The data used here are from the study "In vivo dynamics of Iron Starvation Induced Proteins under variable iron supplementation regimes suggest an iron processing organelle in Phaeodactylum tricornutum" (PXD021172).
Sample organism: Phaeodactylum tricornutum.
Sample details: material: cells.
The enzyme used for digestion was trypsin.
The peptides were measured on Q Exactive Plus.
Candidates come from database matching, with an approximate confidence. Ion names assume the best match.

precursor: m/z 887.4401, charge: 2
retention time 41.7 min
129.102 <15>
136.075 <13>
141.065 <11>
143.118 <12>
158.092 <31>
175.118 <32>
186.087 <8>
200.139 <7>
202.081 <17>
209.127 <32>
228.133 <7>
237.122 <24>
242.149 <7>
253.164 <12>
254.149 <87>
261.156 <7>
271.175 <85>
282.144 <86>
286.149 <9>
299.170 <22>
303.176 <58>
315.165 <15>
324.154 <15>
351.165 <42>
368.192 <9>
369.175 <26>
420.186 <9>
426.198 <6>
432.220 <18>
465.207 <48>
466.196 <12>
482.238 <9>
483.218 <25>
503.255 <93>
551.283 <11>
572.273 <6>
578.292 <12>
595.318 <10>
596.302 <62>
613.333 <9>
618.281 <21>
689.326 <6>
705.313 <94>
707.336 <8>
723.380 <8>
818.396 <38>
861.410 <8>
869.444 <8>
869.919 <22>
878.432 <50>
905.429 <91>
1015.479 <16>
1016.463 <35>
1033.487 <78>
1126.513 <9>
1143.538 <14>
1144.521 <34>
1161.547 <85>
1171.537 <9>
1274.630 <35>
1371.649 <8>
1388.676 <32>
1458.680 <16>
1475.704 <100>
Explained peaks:
y(1) +R	175.118
y(2) +Q	303.176
y(3) +E	432.220
y(4) +A	503.255
y(5) +D	618.281
y(6) +S	705.313
y(7) +I	818.396
y(8) +S	905.429
y(9) +Q	1033.487
y(10) +Q	1161.547
y(11) +L	1274.630
y(12) +N	1388.676
y(13) +S	1475.704
b(1) +(+57.02)-Q	186.087
b(2) +I	299.170
b(5) +SNL	613.333
b(7) +QQ	869.444
y(2)-NH3	286.149
y(9)-H2O	1015.479
y(9)-NH3	1016.463
y(10)-H2O	1143.538
y(10)-NH3	1144.521
y(10)-H2O++	572.273
y(12)-NH3	1371.649
y(13)-NH3	1458.680
b(2)-NH3	282.144
b(3)-H2O	368.192
b(3)-NH3	369.175
b(4)-H2O	482.238
b(4)-NH3	483.218
b(5)-H2O	595.318
b(5)-NH3	596.302
b(6)-H2O	723.380
a(1)	158.092
a(2)	271.175
precursor-H2O++	878.432
internal NL-CO	200.139
internal SN	202.081
internal NL	228.133
internal LQ	242.149
internal ISN	315.165
Best match: (+57.02)-QISNLQQSISDAEQR
P(correct): 0.30